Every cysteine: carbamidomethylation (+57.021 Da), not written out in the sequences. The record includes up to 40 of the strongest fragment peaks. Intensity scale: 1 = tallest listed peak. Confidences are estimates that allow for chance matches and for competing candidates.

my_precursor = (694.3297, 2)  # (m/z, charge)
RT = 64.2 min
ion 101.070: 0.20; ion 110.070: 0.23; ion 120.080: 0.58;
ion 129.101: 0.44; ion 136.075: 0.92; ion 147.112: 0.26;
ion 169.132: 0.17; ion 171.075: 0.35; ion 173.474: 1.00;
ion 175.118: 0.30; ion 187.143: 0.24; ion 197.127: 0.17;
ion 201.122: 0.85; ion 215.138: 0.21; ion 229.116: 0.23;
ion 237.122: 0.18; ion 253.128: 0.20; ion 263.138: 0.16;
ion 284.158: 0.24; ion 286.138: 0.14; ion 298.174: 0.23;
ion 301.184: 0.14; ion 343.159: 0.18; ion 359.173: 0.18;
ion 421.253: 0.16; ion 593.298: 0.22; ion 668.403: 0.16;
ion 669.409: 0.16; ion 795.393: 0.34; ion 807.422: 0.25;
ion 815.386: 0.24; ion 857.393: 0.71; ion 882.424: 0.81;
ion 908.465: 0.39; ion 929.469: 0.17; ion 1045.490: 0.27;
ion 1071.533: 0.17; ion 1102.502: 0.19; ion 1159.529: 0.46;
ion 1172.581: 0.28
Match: DLGGYSTTGDFVR
Confidence in the match: confident, 99%
Other possibilities: none close
Precursor error: +2.4 ppm
Bond coverage: 8 of 12
From protein: P2X purinoceptor 4 (H4Q32_019568, A0ABQ8LLD3)
Precursor neutral mass: 1386.645 Da
Residues whose order the peaks leave open: D1-L2, G9-D10, F11-V12
Ion assignments: immonium F at 120.080, immonium Y at 136.075, y1 at 175.118, a2 at 201.122, b2 at 229.116, b3 at 286.138, b4 at 343.159, y3 at 421.253, y5 at 593.298, y7 at 795.393, y8 at 882.424, y9 at 1045.490, y10 at 1102.502, y11 at 1159.529

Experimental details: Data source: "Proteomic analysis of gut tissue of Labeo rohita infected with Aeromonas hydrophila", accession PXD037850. Sample species: Labeo rohita. The sample: material: intestine tissue; treatment: vehicle (PBS injection); time: 48 hours post infection. Digestion: trypsin. MS instrument: Orbitrap Fusion | fragmentation: HCD.